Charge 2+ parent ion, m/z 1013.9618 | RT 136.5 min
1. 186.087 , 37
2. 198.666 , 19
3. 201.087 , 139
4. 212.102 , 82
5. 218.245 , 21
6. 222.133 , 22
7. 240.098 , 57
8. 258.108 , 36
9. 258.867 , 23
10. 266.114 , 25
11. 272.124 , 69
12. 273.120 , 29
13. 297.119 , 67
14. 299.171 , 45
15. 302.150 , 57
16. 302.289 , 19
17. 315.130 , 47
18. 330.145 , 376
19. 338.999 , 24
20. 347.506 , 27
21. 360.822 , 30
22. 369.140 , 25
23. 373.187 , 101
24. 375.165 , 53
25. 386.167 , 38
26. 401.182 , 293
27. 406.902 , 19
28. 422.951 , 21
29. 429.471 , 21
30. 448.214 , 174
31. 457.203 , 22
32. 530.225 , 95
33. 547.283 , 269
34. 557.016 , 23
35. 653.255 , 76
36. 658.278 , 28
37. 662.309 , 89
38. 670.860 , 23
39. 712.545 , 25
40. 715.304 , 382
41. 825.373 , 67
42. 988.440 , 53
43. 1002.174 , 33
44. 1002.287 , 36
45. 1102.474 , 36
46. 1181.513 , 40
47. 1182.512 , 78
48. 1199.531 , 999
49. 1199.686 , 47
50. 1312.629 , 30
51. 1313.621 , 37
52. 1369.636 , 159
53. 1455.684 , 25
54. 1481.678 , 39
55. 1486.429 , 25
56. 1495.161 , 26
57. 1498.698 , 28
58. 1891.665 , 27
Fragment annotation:
448.21  y4
547.28  y5
662.31  y6
825.37  y7
988.44  y8
1102.47  y9
1199.53  y10
1369.64  y12
330.15  b3
401.18  b4
530.23  b5
658.28  b6
715.30  b7
273.12  y2-NH3
373.19  y3-H2O
1181.51  y10-H2O
1182.51  y10-NH3
302.15  a3
186.09  internal QG
201.09  internal AE
212.10  internal PN
240.10  internal EQ-H2O
258.11  internal EQ
272.12  internal AAE
297.12  internal EQG-H2O
299.17  internal QGL
315.13  internal EQG
375.17  internal PNY
386.17  internal AEQG
653.26  internal PNYYD
Assignment: (pyro)-QFAAEQGLPNYYDVGTDR
Match confidence: near certain
Mods: cyclisation to pyroglutamate on the N-terminus | Monoisotopic mass: 2025.9068 Da | Backbone bonds with an ion: 12 of 17 | Stretches of unproven order: Q1-A3, G15-R18

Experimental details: The sample material stems from Chlorobaculum tepidum TLS. Sample conditions: material: whole cell lysate; time: 20 hours post incubation. Cleavage enzyme: trypsin. How were the ions fragmented? By HCD.